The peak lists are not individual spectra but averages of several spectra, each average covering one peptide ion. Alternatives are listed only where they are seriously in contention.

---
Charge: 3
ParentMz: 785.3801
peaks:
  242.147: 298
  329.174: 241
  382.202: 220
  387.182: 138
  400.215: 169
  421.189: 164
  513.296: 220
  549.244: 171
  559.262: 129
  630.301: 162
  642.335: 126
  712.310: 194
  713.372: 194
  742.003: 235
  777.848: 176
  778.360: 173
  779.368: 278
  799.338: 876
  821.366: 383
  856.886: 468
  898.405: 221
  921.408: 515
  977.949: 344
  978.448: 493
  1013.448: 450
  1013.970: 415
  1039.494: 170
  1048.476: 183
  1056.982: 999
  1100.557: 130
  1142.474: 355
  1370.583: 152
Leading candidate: LQSALEASALDIEDVSYQHAGH (prob. 99%)
Chemical formula: C101H156N28O37 | Bond coverage: 14 of 21
What each peak is: 242.15 is b_2, 329.17 is b_3, 382.20 is b_4-H2O, 387.18 is int(SALD), 400.22 is b_4, 421.19 is y_4, 513.30 is b_5, 549.24 is y_5, 642.34 is b_6, 712.31 is y_6, 713.37 is b_7, 777.85 is y_14++, 778.36 is y_14++ isotope, 779.37 is precursor-H2O+++, 799.34 is y_7, 821.37 is y_15++, 856.89 is y_16++, 898.41 is y_8, 921.41 is y_17++, 977.95 is y_18++, 978.45 is y_18++ isotope, 1048.48 is y_20-NH3++, 1056.98 is y_20++, 1142.47 is y_10, 1370.58 is y_12

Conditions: Sample species: Zea mays. The experiment used CID for fragmentation.